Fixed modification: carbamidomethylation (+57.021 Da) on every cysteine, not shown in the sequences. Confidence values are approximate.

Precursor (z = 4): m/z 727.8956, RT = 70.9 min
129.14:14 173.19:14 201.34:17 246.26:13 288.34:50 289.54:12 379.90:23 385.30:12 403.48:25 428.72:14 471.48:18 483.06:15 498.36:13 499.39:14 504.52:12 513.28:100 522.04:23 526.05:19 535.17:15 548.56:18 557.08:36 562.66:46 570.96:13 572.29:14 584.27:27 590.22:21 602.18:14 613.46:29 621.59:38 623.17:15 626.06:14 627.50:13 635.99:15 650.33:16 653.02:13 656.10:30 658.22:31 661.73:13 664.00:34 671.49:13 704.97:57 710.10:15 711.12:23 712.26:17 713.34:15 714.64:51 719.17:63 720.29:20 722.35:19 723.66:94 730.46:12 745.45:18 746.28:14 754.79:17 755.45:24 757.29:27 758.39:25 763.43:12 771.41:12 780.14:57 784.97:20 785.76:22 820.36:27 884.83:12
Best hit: LGKEETVLATVQALQTASHLSQQADLR at M+1 (confidence 0.50); alternatively LGKEETVLATVQALQ(+0.98)TASHLSQQADLR (confidence 0.25); alternatively LGKEETVLATVQ(+0.98)ALQTASHLSQQADLR (confidence 0.05)
Protein: Dolichyl-diphosphooligosaccharide--protein glycosyltransferase subunit 2 (Rpn2, Q9DBG6); Position in protein: 152-178
Fragment assignments, taking the likeliest candidate: 288.34 y2+, 557.08 b5+, 602.18 y5+, 613.46 y11++, 658.22 b6+, 664.00 y12++, 730.46 y6+, 757.29 b7+

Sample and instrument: Sample organism: Mus musculus. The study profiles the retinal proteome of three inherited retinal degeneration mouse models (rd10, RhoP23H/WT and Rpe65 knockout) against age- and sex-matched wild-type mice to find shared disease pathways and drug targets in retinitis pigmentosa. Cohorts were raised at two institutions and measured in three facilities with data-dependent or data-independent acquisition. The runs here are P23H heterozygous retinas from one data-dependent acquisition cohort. Conditions of this sample: material: retina; genotype: RhoP23H/WT heterozygous; health: retinitis pigmentosa model (autosomal dominant). The protein sample was treated with trypsin for digestion. Measured on Orbitrap Fusion Lumos (HCD). Expect fragment mass errors of up to 0.5 m/z.